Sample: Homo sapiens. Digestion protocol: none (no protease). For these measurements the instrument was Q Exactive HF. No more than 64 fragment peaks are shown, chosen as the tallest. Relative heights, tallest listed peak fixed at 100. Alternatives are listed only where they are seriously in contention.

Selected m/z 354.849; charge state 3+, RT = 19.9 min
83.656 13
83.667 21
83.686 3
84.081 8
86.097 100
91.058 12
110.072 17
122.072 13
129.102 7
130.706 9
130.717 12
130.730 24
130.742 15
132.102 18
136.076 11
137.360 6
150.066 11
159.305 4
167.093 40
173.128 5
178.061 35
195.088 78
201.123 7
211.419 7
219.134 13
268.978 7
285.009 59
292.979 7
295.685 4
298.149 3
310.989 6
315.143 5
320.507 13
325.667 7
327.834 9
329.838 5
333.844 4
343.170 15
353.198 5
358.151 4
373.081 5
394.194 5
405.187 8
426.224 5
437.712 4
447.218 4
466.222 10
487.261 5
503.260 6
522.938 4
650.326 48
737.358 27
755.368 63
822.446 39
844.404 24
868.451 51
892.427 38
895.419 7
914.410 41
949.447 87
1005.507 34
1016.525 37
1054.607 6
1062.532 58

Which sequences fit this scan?
1. GHYDRSKSL | very high

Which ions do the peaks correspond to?
immonium K-NH3 (84.081), immonium L/I (86.097), immonium H (110.072), y1 (132.102), immonium Y (136.076), a2 (167.093), b2 (195.088), y2-H2O (201.123), y2 (219.134), y5^2 (295.685), b5^2 (315.143), y6^2 (353.198), b3 (358.151), b8^2 (466.222), DRSK internal (487.261), y8^2 (503.260), b7 (844.404), y7 (868.451), b8-NH3 (914.410), y8 (1005.507), p (1062.532)